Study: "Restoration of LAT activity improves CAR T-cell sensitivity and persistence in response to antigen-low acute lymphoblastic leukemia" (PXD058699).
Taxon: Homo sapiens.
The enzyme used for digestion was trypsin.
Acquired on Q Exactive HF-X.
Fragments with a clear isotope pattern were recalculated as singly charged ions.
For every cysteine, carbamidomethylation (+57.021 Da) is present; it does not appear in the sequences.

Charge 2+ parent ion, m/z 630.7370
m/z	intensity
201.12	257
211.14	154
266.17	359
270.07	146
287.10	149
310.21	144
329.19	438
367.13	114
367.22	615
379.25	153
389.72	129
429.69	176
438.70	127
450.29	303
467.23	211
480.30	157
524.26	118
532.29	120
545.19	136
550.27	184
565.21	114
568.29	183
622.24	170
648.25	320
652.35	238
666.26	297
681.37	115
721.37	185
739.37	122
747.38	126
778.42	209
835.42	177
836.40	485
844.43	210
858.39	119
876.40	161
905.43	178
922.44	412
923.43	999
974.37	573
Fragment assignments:
329.19	y3+
974.37	y8+
287.10	b3+
565.21	y5-H3PO4+
666.26	y6-H3PO4+
876.40	y8-H3PO4+
438.70	y8-H3PO4++
270.07	b3-NH3+
367.13	b4-NH3+
622.24	parent-NH3++
Ranked matches:
  GNDPLTS(+79.97)S(+79.97)PGR: 75%
  GNDPLT(+79.97)SS(+79.97)PGR: 10%
From protein: DNA replication licensing factor MCM2 (MCM2, P49736); Residues: 20-30